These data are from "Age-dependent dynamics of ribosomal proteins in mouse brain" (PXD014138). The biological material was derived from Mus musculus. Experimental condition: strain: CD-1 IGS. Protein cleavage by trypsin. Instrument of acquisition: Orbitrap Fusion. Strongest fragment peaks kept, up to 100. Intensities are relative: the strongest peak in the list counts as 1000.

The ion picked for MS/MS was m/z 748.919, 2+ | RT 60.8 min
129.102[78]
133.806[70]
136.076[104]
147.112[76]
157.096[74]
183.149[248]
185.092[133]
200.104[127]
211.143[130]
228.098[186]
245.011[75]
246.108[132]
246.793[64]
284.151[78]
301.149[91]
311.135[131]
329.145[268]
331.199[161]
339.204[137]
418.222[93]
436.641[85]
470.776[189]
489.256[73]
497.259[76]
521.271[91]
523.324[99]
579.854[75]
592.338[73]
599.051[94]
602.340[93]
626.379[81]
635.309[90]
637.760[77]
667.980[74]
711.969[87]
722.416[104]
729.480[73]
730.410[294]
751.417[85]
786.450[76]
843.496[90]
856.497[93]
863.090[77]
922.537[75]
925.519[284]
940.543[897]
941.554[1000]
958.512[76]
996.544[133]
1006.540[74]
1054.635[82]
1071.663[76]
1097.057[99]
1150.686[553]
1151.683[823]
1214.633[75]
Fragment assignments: y1 +K at 147.11, y3 +PS at 331.20, y4 +S at 418.22, y6 +IA at 602.34, y8 +GA at 730.41, y9 +L at 843.50, y10 +P at 940.54, y10^2 at 470.78, y12 +PL at 1150.69, y13^2 +T at 626.38, b3 +SGT at 246.11, y1-H2O at 129.10, y10-H2O at 922.54, b3-H2O at 228.10, b4-H2O at 329.15, int PLGA at 339.20, int PLGAIA at 523.32, y10 isotope at 941.55
Candidates:
1) SGTTPLPLGAIASPSK - 99%
Modifications: none; Chemical formula: C66H113N17O22; Backbone bonds with an ion: 9 of 15